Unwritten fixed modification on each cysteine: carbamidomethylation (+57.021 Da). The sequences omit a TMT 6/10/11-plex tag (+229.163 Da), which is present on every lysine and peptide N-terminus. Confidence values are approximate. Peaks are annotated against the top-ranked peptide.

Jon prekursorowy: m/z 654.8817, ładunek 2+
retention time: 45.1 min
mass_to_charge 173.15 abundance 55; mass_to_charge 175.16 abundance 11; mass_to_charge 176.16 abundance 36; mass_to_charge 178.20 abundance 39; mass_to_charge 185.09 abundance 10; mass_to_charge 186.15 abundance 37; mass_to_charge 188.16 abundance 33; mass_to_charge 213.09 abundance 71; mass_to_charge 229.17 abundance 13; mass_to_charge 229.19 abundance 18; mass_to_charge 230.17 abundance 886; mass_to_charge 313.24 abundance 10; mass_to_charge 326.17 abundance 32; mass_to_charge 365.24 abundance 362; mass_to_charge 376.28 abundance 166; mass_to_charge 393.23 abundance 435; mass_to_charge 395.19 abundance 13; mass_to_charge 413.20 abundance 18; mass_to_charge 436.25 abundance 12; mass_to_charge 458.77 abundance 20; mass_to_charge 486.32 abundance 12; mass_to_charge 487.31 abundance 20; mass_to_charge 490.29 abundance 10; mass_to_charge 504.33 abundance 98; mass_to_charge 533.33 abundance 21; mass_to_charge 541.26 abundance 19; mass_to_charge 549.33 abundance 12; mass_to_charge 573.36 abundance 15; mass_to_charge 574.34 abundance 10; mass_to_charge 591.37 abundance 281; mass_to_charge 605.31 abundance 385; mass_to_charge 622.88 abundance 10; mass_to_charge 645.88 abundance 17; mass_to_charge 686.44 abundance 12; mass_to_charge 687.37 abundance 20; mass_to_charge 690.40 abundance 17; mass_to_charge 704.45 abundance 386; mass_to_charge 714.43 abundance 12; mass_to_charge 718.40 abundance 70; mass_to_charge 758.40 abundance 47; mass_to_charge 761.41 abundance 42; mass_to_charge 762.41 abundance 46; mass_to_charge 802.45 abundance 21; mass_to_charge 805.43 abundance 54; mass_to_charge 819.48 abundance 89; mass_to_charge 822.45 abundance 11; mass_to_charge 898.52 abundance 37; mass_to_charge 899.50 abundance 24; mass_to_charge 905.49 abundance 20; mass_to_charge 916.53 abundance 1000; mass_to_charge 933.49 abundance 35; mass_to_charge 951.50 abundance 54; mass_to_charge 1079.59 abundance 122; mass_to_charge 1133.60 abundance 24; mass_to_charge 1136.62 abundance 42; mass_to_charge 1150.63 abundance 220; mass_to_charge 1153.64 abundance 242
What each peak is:
ion	m/z
internal PD-28	185.09
internal PD	213.09
intact tag	230.17
internal PDI	326.17
a1	365.24
y1	376.28
b1	393.23
internal PDIS	413.20
y6(2+)	458.77
y2-18	486.32
y2-17	487.31
b2	490.29
y2	504.33
internal PDISQ	541.26
y3-18	573.36
y3-17	574.34
y3	591.37
b3	605.31
parent-18(2+)	645.88
y4-18	686.44
a4	690.40
y4	704.45
b4	718.40
y5-17	802.45
b5	805.43
y5	819.48
y6-18	898.52
y6-17	899.50
a6	905.49
y6	916.53
b6	933.49
Leading candidate: YPDISQK
Confidence: firm
Could also be: none
Chemical formula: C54[13C]8H99N11[15N]2O17
Mass error: -0.2 ppm
Bond coverage: 6 of 6
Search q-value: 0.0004
From protein: Aldehyde oxidase 3 (Aox3, G3X982)
Position in protein: 542-548
Taxon: Mus musculus
Observed mass: 1307.749 Da
Stretches of unproven order: none

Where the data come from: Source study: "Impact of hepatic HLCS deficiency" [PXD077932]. Derived from Mus musculus. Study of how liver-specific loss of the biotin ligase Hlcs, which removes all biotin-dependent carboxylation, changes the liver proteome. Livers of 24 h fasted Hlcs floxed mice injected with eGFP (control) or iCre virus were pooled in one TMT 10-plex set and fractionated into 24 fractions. Sample details: run type: fraction series; material: liver; genotype: Hlcs floxed; time: 24 h fasted; tmt mix: eGFP-injected control and iCre-injected Hlcs liver knockout; fraction: 5. The proteins were cleaved with trypsin. Peptides were fragmented with HCD and the spectra were recorded on Orbitrap Fusion Lumos.